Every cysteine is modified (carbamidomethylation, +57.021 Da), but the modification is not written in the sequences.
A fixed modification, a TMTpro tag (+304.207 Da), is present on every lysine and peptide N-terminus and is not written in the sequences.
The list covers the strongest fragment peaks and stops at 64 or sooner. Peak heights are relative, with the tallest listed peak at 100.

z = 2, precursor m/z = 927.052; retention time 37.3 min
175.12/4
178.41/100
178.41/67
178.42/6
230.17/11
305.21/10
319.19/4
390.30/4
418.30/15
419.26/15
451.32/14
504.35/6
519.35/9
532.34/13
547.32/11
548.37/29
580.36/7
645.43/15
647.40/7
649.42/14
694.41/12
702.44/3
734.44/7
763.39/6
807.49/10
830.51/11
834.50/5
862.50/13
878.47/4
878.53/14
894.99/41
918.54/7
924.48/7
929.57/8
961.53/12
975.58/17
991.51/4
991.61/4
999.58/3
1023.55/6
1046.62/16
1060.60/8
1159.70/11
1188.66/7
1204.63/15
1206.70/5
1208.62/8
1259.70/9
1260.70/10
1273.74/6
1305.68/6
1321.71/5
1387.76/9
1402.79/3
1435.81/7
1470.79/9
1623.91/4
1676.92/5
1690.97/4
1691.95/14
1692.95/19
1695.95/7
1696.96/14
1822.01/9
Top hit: LTQSQIALNEK
P(correct): 99%
Other possibilities: n/a
Matched intensity: 27%; From protein: Eukaryotic translation initiation factor 3 subunit F (EIF3F, O00303); Position in protein: 343-353; Measured neutral mass: 1852.089 Da; Peptide ends: one end was not made by the enzyme
Marked peaks:
m/z 451.32: y1 +K
m/z 580.36: y2 +E
m/z 694.41: y3 +N
m/z 807.49: y4 +L
m/z 878.53: y5 +A
m/z 991.61: y6 +I
m/z 1206.70: y8 +SQ
m/z 1435.81: y10 +TQ
m/z 418.30: b1 +L
m/z 519.35: b2 +T
m/z 647.40: b3 +Q
m/z 734.44: b4 +S
m/z 862.50: b5 +Q
m/z 975.58: b6 +I
m/z 1046.62: b7 +A
m/z 1159.70: b8 +L
m/z 1273.74: b9 +N
m/z 1402.79: b10 +E
m/z 390.30: a1
m/z 834.50: a5
m/z 918.54: precursor-NH3++
m/z 305.21: tag ion

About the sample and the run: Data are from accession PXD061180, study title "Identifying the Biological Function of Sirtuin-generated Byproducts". Sample species: Homo sapiens. Conditions of this sample: strain: HCT116; material: cell lysate; extract: soluble fraction after 48-58 °C heat gradient; multiplexed treatments: water control, O-acetyl-ADP-ribose, ADP-ribose, nicotinamide, NAD, AMP (1 mM each). Digestion protease: trypsin. Acquired on Orbitrap Fusion Lumos with HCD.